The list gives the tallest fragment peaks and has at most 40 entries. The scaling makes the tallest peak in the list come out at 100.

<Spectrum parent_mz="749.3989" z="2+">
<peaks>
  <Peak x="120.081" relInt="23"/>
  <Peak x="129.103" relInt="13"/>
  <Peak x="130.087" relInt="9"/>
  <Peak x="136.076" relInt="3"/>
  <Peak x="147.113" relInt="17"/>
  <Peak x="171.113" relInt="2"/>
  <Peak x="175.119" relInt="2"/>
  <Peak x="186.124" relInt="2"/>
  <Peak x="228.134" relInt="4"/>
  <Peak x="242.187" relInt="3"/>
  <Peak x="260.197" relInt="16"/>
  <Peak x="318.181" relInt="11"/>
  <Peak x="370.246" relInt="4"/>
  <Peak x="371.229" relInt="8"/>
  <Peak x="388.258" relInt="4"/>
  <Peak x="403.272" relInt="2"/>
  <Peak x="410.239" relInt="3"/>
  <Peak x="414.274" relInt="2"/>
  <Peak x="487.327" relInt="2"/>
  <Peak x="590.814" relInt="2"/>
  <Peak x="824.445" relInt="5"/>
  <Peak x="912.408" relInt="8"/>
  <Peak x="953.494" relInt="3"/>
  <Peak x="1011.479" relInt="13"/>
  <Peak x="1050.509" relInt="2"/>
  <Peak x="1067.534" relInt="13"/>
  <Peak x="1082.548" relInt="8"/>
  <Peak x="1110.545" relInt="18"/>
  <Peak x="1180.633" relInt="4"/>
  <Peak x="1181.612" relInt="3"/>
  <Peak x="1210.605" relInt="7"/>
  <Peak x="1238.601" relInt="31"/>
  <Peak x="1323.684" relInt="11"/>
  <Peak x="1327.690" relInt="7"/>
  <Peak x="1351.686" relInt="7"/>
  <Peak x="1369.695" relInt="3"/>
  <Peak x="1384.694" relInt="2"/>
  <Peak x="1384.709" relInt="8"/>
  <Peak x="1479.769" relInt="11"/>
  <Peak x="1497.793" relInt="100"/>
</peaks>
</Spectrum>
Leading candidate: LGFLNESEVVQLK with a sodium ion in place of a proton (+21.982 Da) (unlocalised) (good)
Measured neutral mass: 1496.783 Da
Fragment assignments:
147.11	y1
260.20	y2
388.26	y3
487.33	y4
824.45	y7
953.49	y8
1067.53	y9
1180.63	y10
590.81	y10^2
1327.69	y11
1384.71	y12
171.11	b2
318.18	b3
912.41	b8
1011.48	b9
1110.55	b10
1238.60	b11
1351.69	b12
129.10	y1-H2O
130.09	y1-NH3
242.19	y2-H2O
370.25	y3-H2O
371.23	y3-NH3
1050.51	y9-NH3
1082.55	a10
1210.61	a11
1497.79	precursor
228.13	internal LN
120.08	immonium F

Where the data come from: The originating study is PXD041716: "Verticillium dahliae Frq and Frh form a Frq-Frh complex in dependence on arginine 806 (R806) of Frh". The sample analysed here came from Verticillium dahliae JR2. Sample conditions: strain: JR2; material: mycelium; medium: simulated xylem medium; time: 2 days; extract: GFP pull-down eluate. Proteolytic enzyme: trypsin. The mass spectrometer was Q Exactive HF. Peaks come from MaxQuant's processed lists, in which most multiply charged fragments are given as 1+.